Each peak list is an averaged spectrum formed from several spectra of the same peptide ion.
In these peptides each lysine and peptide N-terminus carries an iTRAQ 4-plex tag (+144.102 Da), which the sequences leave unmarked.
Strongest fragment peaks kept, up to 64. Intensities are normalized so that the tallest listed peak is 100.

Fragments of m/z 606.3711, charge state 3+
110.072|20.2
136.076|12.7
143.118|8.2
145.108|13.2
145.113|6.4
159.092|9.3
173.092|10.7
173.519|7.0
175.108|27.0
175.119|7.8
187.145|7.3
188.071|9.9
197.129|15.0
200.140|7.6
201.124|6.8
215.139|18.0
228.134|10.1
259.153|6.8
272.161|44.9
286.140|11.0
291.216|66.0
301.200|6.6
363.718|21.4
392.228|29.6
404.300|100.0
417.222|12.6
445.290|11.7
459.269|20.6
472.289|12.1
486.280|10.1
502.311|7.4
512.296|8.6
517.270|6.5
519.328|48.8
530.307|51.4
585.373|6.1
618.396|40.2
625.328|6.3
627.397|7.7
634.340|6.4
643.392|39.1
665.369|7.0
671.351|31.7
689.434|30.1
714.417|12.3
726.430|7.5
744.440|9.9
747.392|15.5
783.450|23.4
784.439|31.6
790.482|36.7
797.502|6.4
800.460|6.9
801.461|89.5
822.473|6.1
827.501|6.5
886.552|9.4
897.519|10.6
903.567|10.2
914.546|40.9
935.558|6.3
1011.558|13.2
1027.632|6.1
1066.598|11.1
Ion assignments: y(1) +K at 291.216 | y(2) +I at 404.300 | y(3) +D at 519.328 | y(4) +V at 618.396 | y(5) +A at 689.434 | y(6) +T at 790.482 | y(7) +I at 903.567 | b(1) +N at 259.153 | b(3) +GT at 417.222 | b(4) +L at 530.307 | b(5) +I at 643.392 | b(6) +T at 744.440 | b(7) +G at 801.461 | b(8) +I at 914.546 | b(9) +I at 1027.632 | b(4)-H2O at 512.296 | b(6)-H2O at 726.430 | b(7)-H2O at 783.450 | b(7)-NH3 at 784.439 | b(8)-NH3 at 897.519 | a(4) at 502.311 | a(8) at 886.552 | int(TA) at 173.092 | int(TL-CO) at 187.145 | int(TL-H2O) at 197.129 | int(TL) at 215.139 | int(GTL) at 272.161 | int(AVD) at 286.140 | tag ion at 145.108
Sequences that fit: {"NGTLITGIITAVDIK": "99%"}
Modifications: only the fixed ones | Formula: C76[13C]6H145N19[15N]2O24 | Theoretical neutral mass: 1816.0913 Da | Cleavages seen: 13 of 14 | Stretches of unproven order: G2-T3

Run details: The biological source of the sample is Plasmodium falciparum. Fragmentation used: HCD.